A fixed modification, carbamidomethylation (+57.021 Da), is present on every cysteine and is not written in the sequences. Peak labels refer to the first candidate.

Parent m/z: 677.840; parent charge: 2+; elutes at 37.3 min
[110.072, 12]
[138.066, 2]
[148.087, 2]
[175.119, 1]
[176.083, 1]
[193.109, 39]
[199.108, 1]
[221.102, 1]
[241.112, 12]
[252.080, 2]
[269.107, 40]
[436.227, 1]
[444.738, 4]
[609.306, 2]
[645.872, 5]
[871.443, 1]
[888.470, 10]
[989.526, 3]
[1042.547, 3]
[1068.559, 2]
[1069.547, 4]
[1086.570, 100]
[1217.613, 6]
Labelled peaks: y1+ at 175.119, y3+ at 436.227, y7+ at 888.470, y7++ at 444.738, y8+ at 989.526, y9+ at 1086.570, y10+ at 1217.613, y10++ at 609.306, b2+ at 269.107, y7-NH3+ at 871.443, y9-H2O+ at 1068.559, y9-NH3+ at 1069.547, a2+ at 241.112, int(PT) at 199.108, imm. H at 110.072
Candidates:
- HMPTPNQLFNR (secure, 99%)
Modified residues: none
Theoretical neutral mass: 1353.6612 Da
Intensity explained: 79%
Protein: Malate synthase (SMACR_05223, A0A8S8ZTF3)
Position in protein: 385-395
Species: Sordaria macrospora
Neutral mass: 1353.665 Da
Residues whose order the peaks leave open: P5-L8, F9-N10

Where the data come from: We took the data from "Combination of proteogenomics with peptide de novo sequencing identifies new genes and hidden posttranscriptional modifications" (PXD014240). The sample comes from Sordaria macrospora. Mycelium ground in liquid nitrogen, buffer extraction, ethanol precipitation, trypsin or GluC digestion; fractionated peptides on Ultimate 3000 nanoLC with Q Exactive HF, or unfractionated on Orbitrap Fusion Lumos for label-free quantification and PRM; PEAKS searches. Sample conditions: strain: R19027 (wild type); genotype: wild type; genome: PRJNA391581; material: mycelium; time: 7 days; medium: BMM liquid medium; method: trypsin digestion, pH 8. Digested with trypsin.